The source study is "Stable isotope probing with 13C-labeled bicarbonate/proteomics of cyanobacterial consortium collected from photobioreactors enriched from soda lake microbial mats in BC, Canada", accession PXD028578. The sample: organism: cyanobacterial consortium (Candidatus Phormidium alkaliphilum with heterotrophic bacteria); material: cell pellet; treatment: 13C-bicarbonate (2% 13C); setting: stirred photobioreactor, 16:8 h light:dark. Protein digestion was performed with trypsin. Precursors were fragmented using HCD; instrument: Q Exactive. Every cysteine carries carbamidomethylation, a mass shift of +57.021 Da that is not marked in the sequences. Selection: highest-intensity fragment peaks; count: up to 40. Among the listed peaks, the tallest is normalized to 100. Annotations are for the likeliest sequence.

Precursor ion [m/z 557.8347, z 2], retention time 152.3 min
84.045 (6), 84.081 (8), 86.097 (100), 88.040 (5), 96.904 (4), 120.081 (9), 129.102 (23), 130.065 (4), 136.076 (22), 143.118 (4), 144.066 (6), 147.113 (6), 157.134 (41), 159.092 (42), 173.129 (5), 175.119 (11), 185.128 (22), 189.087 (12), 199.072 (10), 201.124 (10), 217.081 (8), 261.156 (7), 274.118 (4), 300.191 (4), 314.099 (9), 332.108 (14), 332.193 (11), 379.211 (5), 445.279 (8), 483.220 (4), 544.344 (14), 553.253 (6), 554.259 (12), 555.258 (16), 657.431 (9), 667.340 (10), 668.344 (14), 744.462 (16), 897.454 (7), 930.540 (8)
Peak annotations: y1 +K 147.113 | y2 +N 261.156 | y3 +A 332.193 | y4 +I 445.279 | y5 +V 544.344 | y6 +I 657.431 | y7 +S 744.462 | y8 +W 930.540 | b2 +IA 185.128 | y1-H2O 129.102 | a2 157.134 | internal SI-CO 173.129 | internal SI 201.124 | internal WS 274.118 | internal SIV 300.191 | immonium K-NH3 84.081 | immonium L/I 86.097 | immonium W 159.092
Best candidate: IAWSIVIANK, 0.99
Formula: C53H87N13O13 | Calculated monoisotopic mass: 1113.6546 Da | Mass error: +0.2 ppm | Intensity explained: 63% | Backbone bonds with an ion: 8 of 9 | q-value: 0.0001 | Neutral mass: 1113.655 Da | Residues whose order the peaks leave open: I1-A2